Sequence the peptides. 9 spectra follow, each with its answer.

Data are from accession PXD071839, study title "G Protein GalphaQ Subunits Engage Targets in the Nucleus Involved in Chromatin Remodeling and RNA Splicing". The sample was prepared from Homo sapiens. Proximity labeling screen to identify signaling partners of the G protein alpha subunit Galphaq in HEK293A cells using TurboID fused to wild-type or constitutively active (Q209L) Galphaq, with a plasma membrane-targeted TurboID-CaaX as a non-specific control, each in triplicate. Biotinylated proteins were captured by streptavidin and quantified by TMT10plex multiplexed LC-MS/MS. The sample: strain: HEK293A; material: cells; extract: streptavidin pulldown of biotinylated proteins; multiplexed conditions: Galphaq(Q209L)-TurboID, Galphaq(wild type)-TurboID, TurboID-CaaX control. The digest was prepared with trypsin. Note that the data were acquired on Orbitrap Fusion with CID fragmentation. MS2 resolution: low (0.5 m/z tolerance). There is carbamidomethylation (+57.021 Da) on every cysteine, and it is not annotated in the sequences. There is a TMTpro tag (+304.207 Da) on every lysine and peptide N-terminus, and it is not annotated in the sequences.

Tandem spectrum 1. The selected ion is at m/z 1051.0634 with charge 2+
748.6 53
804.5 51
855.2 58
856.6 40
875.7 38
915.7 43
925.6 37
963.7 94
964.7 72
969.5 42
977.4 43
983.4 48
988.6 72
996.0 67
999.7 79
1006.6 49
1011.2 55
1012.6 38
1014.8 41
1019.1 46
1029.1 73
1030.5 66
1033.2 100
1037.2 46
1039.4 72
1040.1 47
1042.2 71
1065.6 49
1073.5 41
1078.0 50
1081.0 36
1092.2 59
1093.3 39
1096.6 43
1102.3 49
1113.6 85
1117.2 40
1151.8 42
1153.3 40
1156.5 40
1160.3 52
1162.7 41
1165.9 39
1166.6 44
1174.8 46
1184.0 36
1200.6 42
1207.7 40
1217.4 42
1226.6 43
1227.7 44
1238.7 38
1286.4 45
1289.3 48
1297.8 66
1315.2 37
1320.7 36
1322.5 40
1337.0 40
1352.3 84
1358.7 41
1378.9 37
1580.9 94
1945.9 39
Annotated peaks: 1113.6 (y10), 1226.6 (y11), 1297.8 (y12), 1580.9 (y15), 804.5 (b5), 875.7 (b6), 988.6 (b7), 1238.7 (b9), 1042.2 (parent-18^2)
Proposed sequence: TDGILALYSGLSASLCR
Confidence in the match: 90%
Explained intensity: 17%
Bonds covered: 5 of 16
Neutral mass: 2100.112 Da
Stretches of unproven order: T1-D2, G3-L5, Y8-S9, G10-R17

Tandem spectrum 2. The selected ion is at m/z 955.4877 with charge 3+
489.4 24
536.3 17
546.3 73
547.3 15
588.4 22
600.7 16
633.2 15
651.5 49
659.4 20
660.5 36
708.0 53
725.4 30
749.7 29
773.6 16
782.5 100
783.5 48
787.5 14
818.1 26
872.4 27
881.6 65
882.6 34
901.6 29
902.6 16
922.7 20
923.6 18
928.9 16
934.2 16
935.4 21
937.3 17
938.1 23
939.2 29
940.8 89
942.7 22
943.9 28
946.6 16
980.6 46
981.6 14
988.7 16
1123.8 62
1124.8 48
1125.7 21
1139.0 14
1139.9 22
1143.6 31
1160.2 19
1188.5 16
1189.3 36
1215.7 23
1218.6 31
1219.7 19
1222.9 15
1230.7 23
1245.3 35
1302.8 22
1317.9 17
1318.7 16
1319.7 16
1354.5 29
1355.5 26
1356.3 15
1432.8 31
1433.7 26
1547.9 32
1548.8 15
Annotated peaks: 489.4 (y4), 588.4 (y5), 725.4 (y6), 782.5 (y7), 881.6 (y8), 980.6 (y9), 1143.6 (y10), 1230.7 (y11), 659.4 (y12^2), 773.6 (y14^2), 939.2 (y17^2), 1160.2 (y21^2), 546.3 (b2), 901.6 (b5), 988.7 (b6), 1218.6 (b8), 1319.7 (b9), 660.5 (b9^2), 1547.9 (b11), 818.1 (b12^2), 1139.0 (b18^2), 1188.5 (b19^2), 1245.3 (b20^2), 934.2 (b14-18^2), 1432.8 (y13 or b10), 547.3 (b2 M+1), 783.5 (y7 M+1), 882.6 (y8 M+1), 902.6 (b5 M+1), 981.6 (y9 M+1), 1219.7 (b8 M+1), 1548.8 (b11 M+1)
Proposed sequence: LQPEESTETLDSSYVVGHVLNSR
Confidence in the match: 99%
Explained intensity: 52%
Bonds covered: 15 of 22
Neutral mass: 2863.441 Da
Stretches of unproven order: L1-Q2, P3-E5, T7-E8, L10-D11, N21-R23

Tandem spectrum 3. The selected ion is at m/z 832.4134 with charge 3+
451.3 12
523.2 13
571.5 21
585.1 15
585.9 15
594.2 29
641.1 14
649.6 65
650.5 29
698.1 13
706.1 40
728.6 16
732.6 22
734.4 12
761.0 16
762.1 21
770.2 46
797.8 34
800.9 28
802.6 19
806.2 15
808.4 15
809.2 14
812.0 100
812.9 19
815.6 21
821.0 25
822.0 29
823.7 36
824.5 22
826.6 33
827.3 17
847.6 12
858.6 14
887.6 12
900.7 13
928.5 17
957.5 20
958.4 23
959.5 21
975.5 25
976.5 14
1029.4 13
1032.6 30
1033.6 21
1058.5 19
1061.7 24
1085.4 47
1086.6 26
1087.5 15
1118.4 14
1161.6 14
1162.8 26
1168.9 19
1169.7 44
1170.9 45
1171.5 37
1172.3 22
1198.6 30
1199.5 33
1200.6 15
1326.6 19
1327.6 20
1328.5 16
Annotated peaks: 1085.4 (y8), 1198.6 (y9), 1326.6 (y10), 732.6 (y11^2), 523.2 (b2), 734.4 (b4), 847.6 (b5), 975.5 (b7), 1032.6 (b8), 1169.7 (b9), 649.6 (b10^2), 706.1 (b11^2), 770.2 (b12^2), 808.4 (y6-18), 761.0 (y12^2 or b12-18^2), 957.5 (y7 or b7-18), 976.5 (b7 M+1), 1033.6 (b8 M+1), 1086.6 (y8 M+1)
Proposed sequence: SMPNLGAGHQLQMCYQISR
Confidence in the match: 99%
Explained intensity: 33%
Bonds covered: 9 of 18
Neutral mass: 2494.218 Da
Stretches of unproven order: S1-M2, P3-N4, G6-A7, M13-R19

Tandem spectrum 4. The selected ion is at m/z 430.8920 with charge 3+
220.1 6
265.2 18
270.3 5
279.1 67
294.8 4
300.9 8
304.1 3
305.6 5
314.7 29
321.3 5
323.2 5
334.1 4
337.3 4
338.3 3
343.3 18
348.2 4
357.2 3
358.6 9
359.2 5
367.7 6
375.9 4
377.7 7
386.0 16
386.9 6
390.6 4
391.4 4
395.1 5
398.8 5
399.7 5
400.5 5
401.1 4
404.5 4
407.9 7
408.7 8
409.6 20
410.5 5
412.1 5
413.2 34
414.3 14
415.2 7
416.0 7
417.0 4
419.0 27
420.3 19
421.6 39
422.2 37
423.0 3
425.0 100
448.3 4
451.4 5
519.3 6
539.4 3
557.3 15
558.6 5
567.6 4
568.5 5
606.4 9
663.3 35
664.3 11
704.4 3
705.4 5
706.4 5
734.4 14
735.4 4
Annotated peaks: 448.3 (y3), 519.3 (y4), 606.4 (y5), 663.3 (y6), 734.4 (y7), 367.7 (y7^2), 557.3 (b2), 279.1 (b2^2), 314.7 (b3^2), 343.3 (b4^2), 422.2 (b6^2), 539.4 (b2-18), 413.2 (b6-18^2), 425.0 (parent-18^3), 664.3 (y6 M+1), 735.4 (y7 M+1)
Proposed sequence: DHAGSACLR
Confidence in the match: 98%
Explained intensity: 52%
Bonds covered: 5 of 8
Neutral mass: 1289.654 Da
Stretches of unproven order: D1-H2, C7-R9

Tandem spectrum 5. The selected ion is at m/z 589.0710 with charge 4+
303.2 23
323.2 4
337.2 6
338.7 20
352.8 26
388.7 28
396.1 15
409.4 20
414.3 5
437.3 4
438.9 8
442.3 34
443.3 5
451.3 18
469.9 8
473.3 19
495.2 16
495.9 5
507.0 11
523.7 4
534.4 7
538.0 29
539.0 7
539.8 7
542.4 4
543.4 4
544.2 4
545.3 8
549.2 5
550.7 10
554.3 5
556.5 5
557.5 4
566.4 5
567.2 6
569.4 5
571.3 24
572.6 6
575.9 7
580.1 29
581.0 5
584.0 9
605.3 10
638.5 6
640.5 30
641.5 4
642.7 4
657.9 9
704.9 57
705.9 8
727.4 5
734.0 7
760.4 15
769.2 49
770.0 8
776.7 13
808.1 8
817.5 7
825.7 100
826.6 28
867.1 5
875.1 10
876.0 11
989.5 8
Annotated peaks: 437.3 (y3), 640.5 (y10^2), 704.9 (y11^2), 769.2 (y12^2), 825.7 (y13^2), 550.7 (y13^3), 875.1 (y14^2), 442.3 (b1), 605.3 (b2), 303.2 (b2^2), 352.8 (b3^2), 817.5 (b4), 409.4 (b4^2), 473.3 (b5^2), 538.0 (b6^2), 414.3 (a1), 584.0 (y9^2 or y14^3), 443.3 (b1 M+1)
Proposed sequence: HYVLQELVETERDYVR
Confidence in the match: 99%
Explained intensity: 51%
Bonds covered: 7 of 15
Neutral mass: 2352.255 Da
Stretches of unproven order: L7-D13, Y14-R16

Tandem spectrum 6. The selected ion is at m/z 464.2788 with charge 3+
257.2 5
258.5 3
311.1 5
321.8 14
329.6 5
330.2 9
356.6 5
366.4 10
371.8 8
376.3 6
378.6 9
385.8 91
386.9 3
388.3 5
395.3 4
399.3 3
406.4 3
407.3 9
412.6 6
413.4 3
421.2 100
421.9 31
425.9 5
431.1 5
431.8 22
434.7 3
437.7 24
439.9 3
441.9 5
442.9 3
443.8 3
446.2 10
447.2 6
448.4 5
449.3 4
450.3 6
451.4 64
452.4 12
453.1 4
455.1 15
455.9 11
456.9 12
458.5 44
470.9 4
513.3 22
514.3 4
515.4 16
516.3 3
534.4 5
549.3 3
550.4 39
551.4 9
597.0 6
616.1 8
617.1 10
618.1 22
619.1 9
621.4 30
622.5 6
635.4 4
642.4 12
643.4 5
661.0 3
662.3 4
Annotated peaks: 451.4 (y1), 550.4 (y2), 621.4 (y3), 376.3 (b1), 513.3 (b2), 642.4 (b3), 321.8 (b3^2), 385.8 (b4^2), 421.2 (b5^2), 458.5 (parent-18^3), 452.4 (y1 M+1), 514.3 (b2 M+1), 551.4 (y2 M+1), 622.5 (y3 M+1), 643.4 (b3 M+1)
Proposed sequence: AHEQAVK
Confidence in the match: 99%
Explained intensity: 55%
Bonds covered: 6 of 6
Neutral mass: 1389.815 Da
Stretches of unproven order: none

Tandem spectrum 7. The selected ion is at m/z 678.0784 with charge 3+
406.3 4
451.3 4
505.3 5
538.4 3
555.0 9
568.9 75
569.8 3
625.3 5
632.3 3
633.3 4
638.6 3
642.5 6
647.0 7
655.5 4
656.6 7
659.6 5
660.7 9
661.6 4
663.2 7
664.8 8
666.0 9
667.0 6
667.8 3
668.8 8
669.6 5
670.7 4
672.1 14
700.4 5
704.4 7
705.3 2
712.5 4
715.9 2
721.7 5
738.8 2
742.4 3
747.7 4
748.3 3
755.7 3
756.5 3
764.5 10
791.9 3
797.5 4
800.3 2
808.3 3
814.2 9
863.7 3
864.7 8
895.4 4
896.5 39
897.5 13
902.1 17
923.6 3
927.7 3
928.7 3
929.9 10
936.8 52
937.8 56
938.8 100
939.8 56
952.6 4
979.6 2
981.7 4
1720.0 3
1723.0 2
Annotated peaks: 451.3 (y1), 538.4 (y2), 625.3 (y3), 712.5 (y4), 896.5 (y6), 664.8 (y7^2), 700.4 (y8^2), 764.5 (y9^2), 814.2 (y10^2), 406.3 (b1), 505.3 (b2), 633.3 (b3), 568.9 (b5^2), 660.7 (b7^2), 672.1 (parent-18^3), 897.5 (y6 M+1)
Proposed sequence: TVQAKPSSSSK
Confidence in the match: 99%
Explained intensity: 31%
Bonds covered: 9 of 10
Neutral mass: 2031.213 Da
Stretches of unproven order: P6-S7

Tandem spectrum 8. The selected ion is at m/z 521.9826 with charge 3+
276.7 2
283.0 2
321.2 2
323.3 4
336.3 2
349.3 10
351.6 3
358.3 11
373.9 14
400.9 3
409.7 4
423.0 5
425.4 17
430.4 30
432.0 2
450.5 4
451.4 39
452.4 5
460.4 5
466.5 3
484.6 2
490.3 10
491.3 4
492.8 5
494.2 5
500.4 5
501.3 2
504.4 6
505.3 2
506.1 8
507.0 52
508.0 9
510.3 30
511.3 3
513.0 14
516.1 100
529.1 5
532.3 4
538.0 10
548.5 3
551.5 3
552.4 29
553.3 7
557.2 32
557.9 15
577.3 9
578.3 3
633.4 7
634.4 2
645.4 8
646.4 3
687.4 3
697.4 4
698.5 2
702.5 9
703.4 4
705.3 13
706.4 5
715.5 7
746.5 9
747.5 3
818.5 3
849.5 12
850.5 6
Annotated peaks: 451.4 (y1), 552.4 (y2), 715.5 (y3), 358.3 (y3^2), 460.4 (y5^2), 532.3 (b2), 645.4 (b3), 702.5 (b4), 849.5 (b5), 425.4 (b5^2), 507.0 (b6^2), 557.2 (b7^2), 697.4 (y3-18), 504.4 (a2), 516.1 (parent-18^3), 452.4 (y1 M+1), 553.3 (y2 M+1), 646.4 (b3 M+1), 703.4 (b4 M+1), 850.5 (b5 M+1)
Proposed sequence: NIIGFYTK
Confidence in the match: 99%
Explained intensity: 56%
Bonds covered: 6 of 7
Neutral mass: 1562.926 Da
Stretches of unproven order: N1-I2

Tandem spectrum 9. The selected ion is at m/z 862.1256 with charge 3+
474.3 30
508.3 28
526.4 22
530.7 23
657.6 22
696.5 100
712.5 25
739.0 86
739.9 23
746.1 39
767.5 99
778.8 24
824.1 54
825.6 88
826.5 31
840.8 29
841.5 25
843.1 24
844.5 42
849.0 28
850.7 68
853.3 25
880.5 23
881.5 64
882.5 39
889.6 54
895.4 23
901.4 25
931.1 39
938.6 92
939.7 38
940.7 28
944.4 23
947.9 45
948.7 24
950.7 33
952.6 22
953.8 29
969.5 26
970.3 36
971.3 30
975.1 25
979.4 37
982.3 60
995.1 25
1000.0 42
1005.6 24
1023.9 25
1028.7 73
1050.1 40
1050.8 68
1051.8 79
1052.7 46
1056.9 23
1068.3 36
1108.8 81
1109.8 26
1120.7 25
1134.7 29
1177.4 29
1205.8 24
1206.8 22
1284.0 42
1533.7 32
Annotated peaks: 474.3 (y4), 889.6 (y7), 1134.7 (y9), 739.0 (y13^2), 1533.7 (y14), 767.5 (y14^2), 824.1 (y15^2), 880.5 (y16^2), 712.5 (b3), 825.6 (b4), 938.6 (b5), 1051.8 (b6), 526.4 (b6^2), 1108.8 (b7), 1120.7 (b17^2), 1177.4 (b18^2), 1205.8 (b8 or b19^2), 826.5 (b4 M+1), 939.7 (b5 M+1), 1052.7 (b6 M+1), 1109.8 (b7 M+1)
Proposed sequence: FLFLLLGPSSANMDYHEIGR
Confidence in the match: 99%
Explained intensity: 40%
Bonds covered: 10 of 19
Neutral mass: 2583.355 Da
Stretches of unproven order: F1-F3, P8-A11, N12-M13, D14-H16, G19-R20